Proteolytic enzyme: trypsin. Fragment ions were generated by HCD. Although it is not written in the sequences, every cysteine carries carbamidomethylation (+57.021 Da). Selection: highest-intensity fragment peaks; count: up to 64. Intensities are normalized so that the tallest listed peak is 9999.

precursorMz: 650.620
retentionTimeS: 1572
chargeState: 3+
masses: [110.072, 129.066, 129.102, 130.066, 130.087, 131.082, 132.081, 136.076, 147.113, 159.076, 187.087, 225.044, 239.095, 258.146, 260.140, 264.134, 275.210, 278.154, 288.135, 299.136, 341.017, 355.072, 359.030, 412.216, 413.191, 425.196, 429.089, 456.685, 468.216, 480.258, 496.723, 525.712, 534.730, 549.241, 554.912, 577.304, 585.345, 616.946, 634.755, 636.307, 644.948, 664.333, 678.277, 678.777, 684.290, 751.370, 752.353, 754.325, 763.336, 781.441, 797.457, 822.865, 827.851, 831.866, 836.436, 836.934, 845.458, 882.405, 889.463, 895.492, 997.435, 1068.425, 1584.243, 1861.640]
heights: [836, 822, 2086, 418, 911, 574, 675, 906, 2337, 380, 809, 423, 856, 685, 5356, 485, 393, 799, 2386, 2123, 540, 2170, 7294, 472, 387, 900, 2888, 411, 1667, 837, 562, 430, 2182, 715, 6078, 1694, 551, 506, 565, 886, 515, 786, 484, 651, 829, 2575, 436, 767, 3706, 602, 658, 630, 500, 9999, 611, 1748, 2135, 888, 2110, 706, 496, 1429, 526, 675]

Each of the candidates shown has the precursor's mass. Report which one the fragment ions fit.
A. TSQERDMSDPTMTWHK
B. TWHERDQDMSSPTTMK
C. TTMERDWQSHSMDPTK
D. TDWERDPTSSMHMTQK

B, peptide TWHERDQDMSSPTTMK.

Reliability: probable
Labelled peaks: 110.07 Imm-H, 129.10 y1-18, 130.09 y1-17, 147.11 y1, 260.14 a2, 278.15 y2, 288.14 b2, 413.19 b6(2+), 425.20 b3, 468.22 b7-18(2+), 534.73 b8(2+), 554.91 y14(3+), 577.30 y5, 634.76 b10-18(2+), 644.95 precursor-17(3+), 664.33 y6, 678.28 b11-18(2+), 678.78 b11-17(2+), 751.37 y7, 754.33 y13-18(2+), 763.34 y13(2+), 822.87 y14-18(2+), 827.85 b14-18(2+), 831.87 y14(2+), 882.41 y8, 997.44 y9